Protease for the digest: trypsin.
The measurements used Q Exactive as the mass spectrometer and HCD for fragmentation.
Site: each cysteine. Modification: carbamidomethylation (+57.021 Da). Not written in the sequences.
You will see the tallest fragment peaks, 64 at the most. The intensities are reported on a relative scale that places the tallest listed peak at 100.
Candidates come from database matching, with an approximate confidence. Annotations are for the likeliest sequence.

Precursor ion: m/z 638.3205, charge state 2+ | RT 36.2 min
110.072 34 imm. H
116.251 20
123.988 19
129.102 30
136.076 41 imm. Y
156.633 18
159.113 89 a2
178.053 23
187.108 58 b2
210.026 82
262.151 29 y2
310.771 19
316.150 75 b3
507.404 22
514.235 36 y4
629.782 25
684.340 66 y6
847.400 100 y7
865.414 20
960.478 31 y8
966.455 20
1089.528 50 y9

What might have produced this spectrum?
SVEIYGIHDSR
Confidence in the match: firm

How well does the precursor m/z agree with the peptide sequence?
The mass error is +0.7 ppm, as the calculated m/z is 638.3200.